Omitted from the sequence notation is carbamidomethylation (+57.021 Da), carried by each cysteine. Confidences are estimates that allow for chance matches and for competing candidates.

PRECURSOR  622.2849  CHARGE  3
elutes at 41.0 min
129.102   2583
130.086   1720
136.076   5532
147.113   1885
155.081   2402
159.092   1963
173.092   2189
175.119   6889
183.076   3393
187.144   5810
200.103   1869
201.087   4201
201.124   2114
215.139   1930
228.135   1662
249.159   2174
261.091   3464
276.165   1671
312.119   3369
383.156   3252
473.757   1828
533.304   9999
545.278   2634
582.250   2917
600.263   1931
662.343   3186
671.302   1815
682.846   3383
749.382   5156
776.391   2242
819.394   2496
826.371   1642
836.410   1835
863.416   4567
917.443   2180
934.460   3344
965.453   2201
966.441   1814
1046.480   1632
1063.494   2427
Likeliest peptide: EAEAQAAMEANSEGSLTR
Confidence: very strong
Modified residues: none
Formula: C73H121N23O32S
Error: +3.2 ppm
Cleavages seen: 11 of 17
From protein: Complexin-1 (Cplx1, P63040)
Species: Mus musculus
Neutral mass: 1863.833 Da
Assigned peaks:
129.102   2583 = ?
130.086   1720 = ?
136.076   5532 = ?
147.113   1885 = ?
155.081   2402 = ?
159.092   1963 = ?
173.092   2189 = a2+
175.119   6889 = y1+
183.076   3393 = b2-H2O+
187.144   5810 = internal-LT-CO
200.103   1869 = internal-AQ
201.087   4201 = b2+
201.124   2114 = internal-SL
215.139   1930 = internal-LT
228.135   1662 = ?
249.159   2174 = ?
261.091   3464 = internal-ME
276.165   1671 = y2+
312.119   3369 = b3-H2O+
383.156   3252 = b4-H2O+
473.757   1828 = ?
533.304   9999 = y5+
545.278   2634 = ?
582.250   2917 = b6-H2O+
600.263   1931 = b6+
662.343   3186 = y6+
671.302   1815 = b7+
682.846   3383 = ?
749.382   5156 = y7+
776.391   2242 = ?
819.394   2496 = ?
826.371   1642 = ?
836.410   1835 = ?
863.416   4567 = y8+
917.443   2180 = y9-NH3+
934.460   3344 = y9+
965.453   2201 = ?
966.441   1814 = ?
1046.480   1632 = y10-NH3+
1063.494   2427 = y10+

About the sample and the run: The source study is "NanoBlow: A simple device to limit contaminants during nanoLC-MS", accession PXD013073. This one is from Mus musculus. Proteolytic enzyme: trypsin. Setup: Q Exactive, HCD.